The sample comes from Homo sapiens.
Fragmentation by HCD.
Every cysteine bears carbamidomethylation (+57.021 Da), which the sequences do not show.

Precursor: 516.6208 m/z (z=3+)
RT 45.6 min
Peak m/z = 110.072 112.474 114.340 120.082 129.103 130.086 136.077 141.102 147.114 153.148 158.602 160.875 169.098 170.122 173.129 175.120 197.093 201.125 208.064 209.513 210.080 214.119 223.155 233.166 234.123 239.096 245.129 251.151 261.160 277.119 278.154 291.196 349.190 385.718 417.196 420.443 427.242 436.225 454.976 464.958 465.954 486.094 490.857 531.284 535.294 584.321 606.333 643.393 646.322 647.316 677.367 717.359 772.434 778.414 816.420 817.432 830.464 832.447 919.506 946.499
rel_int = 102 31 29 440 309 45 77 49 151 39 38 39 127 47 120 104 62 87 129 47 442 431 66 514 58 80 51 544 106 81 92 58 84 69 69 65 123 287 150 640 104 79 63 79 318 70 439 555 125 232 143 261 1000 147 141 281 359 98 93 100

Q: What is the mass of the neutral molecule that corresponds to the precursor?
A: Subtract 1.00728 from the m/z and multiply the result by 3: 1546.841 Da.

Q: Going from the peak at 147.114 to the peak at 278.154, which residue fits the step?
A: With a residue mass of 131.040, methionine (M) matches the gap of 131.040.

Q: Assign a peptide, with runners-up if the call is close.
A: {"IHLHTPATAAVSAMK": "99%"}

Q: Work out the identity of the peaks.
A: 110.07 -> imm. H; 129.10 -> y1-H2O; 130.09 -> y1-NH3; 147.11 -> y1; 223.16 -> a2; 251.15 -> b2; 278.15 -> y2; 349.19 -> y3; 385.72 -> b7^2; 427.24 -> b8-H2O^2; 436.23 -> y4; 535.29 -> y5; 606.33 -> y6; 677.37 -> y7; 778.41 -> y8; 946.50 -> y10

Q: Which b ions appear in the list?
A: b2 and b7.

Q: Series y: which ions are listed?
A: y1, y2, y3, y4, y5, y6, y7, y8 and y10.

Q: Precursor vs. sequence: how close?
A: Expected m/z 516.6169; deviation +7.5 ppm.